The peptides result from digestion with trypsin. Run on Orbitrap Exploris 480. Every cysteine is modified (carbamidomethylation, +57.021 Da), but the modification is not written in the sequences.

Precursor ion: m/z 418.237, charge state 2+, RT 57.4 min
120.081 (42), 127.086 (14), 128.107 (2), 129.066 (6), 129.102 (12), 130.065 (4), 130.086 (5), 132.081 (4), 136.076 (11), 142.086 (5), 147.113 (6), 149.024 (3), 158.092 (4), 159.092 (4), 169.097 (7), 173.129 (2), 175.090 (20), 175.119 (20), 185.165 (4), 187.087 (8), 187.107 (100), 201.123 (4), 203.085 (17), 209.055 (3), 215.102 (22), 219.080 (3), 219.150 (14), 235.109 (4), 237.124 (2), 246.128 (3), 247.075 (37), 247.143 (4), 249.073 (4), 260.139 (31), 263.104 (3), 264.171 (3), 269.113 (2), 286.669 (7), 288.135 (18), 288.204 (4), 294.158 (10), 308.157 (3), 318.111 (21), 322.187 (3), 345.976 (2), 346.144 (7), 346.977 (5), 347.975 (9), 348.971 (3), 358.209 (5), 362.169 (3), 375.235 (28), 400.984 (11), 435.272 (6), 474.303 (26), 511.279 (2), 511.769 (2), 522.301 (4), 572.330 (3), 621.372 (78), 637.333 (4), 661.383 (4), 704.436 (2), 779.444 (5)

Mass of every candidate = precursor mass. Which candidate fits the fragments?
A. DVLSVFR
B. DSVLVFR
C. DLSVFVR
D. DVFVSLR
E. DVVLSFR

It's D: DVFVSLR. Count of matched b and y ions: 4 for A, 2 for B, 1 for C, 7 for D and 5 for E.

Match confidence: 0.95
Peak annotations: 175.119 y1, 288.204 y2, 375.235 y3, 474.303 y4, 621.372 y5, 215.102 b2, 362.169 b3, 158.092 y1-NH3, 358.209 y3-NH3, 187.107 a2, 173.129 SL-CO internal, 201.123 SL internal, 219.150 VF-CO internal, 247.143 VF internal, 120.081 F immonium